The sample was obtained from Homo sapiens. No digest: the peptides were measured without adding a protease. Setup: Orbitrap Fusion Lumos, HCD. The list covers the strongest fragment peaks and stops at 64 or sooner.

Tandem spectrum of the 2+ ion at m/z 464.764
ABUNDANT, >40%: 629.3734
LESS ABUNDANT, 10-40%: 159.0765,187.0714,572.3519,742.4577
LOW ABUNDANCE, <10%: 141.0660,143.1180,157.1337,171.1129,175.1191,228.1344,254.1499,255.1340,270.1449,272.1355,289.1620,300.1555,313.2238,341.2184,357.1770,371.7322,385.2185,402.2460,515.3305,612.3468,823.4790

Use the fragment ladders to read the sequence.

The uncharged mass of the precursor at m/z 464.764 (2+) is 927.513 Da.

y ladder from the C-terminus, baseline water + proton = 19.018:
y1 175.1191: +156.1013 = R
y2 289.1620: +114.0429 = N
y3 402.2460: +113.0840 = L/I
y4 515.3305: +113.0845 = L/I
y5 572.3519: +57.0214 = G
y6 629.3734: +57.0215 = G
y7 742.4577: +113.0843 = L/I
Remaining mass between the last y ion and MH+: 186.06 = a gap (could be W, or A + D, or E + G, in either order)

The b-ion series, read from the N-terminus, with a start of 1.007 (one proton):
b ion 187.0714: +186.0641 = a gap (could be W, or A + D, or E + G, in either order)
b ion 300.1555: +113.0841 = L/I
b ion 357.1770: +57.0215 = G

That gives [186.0641]LGGLLNR; these steps do not settle the rest. L stands for leucine or isoleucine, which have the same mass.

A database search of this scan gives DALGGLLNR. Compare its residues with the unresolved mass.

DA accounts for the 186.0641 gap (calc. 186.064).
The peptide's calculated mass is 927.514 Da.

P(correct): 0.99
Fragment assignments:
175.1191: y1
289.1620: y2
402.2460: y3
515.3305: y4
572.3519: y5
629.3734: y6
742.4577: y7
371.7322: y7²⁺
187.0714: b2
300.1555: b3
357.1770: b4
272.1355: y2-NH3
385.2185: y3-NH3
612.3468: y6-NH3
159.0765: a2
143.1180: internal LG-CO
171.1129: internal LG
228.1344: internal LN
341.2184: internal LLN